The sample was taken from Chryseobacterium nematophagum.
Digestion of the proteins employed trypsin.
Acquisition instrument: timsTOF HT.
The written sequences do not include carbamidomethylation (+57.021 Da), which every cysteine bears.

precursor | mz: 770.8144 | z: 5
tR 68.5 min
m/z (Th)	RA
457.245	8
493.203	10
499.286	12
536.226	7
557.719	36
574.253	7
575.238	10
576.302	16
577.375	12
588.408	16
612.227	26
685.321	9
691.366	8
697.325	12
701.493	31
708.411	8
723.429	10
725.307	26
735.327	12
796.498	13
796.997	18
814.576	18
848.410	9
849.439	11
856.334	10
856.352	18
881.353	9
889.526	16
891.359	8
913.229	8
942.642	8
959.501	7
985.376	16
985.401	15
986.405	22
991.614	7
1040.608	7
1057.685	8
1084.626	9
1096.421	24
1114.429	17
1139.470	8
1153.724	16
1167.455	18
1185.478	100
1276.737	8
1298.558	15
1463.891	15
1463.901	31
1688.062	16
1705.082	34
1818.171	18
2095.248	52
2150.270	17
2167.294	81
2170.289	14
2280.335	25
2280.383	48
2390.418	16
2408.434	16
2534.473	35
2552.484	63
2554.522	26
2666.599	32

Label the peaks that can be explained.
588.408 (y5), 701.493 (y6 +L), 814.576 (y7 +I), 942.642 (y8 +Q), 1153.724 (y10 +PN), 577.375 (y10^2), 1463.891 (y13 +PVN), 796.498 (y14^2 +K), 1705.082 (y15 +L), 1818.171 (y16 +I), 2167.294 (y19 +ADY), 2280.383 (y20 +I), 2408.434 (y21 +Q), 2552.484 (y23 +GS), 1276.737 (y23^2), 612.227 (b5), 725.307 (b6 +I), 856.352 (b7 +M), 985.401 (b8 +E), 493.203 (b8^2), 1114.429 (b9 +E), 557.719 (b9^2), 1185.478 (b10 +A), 1298.558 (b11 +I), 1688.062 (y15-17), 2150.270 (y19-17), 2390.418 (y21-18), 2534.473 (y23-18), 1096.421 (b9-18), 1167.455 (b10-18), 796.997 (y14^2 M+1)

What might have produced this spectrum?
SEEEHIMEEAIGSQIADYILKPVNPNQILLSLKK (prob. 99%)

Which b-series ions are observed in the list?
b5, b6, b7, b8, b9, b10 and b11.

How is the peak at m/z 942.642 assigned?
m/z 942.642 is labelled y8, which refers to the last 8 residues (QILLSLKK), charge 1+.

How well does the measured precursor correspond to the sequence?
Calculation gives m/z 770.8120, hence an error of +3.2 ppm.

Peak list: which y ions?
y5, y6, y7, y8, y10, y13, y14, y15, y16, y19, y20, y21 and y23.